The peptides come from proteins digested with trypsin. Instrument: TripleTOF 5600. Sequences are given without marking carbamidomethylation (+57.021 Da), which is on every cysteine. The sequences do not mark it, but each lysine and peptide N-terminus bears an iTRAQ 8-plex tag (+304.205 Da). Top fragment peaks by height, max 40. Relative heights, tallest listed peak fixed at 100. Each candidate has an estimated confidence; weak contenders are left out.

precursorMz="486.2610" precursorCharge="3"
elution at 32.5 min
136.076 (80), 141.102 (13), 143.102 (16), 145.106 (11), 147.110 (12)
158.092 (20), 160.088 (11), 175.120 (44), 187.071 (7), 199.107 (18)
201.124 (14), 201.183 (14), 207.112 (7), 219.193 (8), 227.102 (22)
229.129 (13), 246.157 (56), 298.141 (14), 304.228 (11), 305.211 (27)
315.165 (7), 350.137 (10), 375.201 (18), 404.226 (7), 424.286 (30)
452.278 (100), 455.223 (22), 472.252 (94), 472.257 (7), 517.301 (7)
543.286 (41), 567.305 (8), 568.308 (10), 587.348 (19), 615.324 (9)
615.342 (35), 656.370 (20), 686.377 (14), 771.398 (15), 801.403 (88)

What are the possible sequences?
1. FYADLAPEAR (prob. 0.99)

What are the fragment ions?
136.08: imm(Y)
158.09: y1-NH3
175.12: y1
187.07: AD internal
199.11: PE-CO internal
227.10: PE internal
229.13: y2-NH3
246.16: y2
298.14: APE internal
305.21: cleaved tag
375.20: y3
424.29: a1
452.28: b1
455.22: y4-NH3
472.25: y4
543.29: y5
587.35: a2
615.34: b2
656.37: y6
686.38: b3
771.40: y7
801.40: b4

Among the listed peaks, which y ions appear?
y1, y2, y3, y4, y5, y6 and y7.

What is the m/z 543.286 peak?
m/z 543.286 is labelled y5, which refers to the last 5 residues (APEAR), charge 1+.

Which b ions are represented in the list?
b1, b2, b3 and b4.

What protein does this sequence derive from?
UDP-N-acetylhexosamine pyrophosphorylase-like protein 1 (Uap1l1, Q3TW96), residues 22 to 31.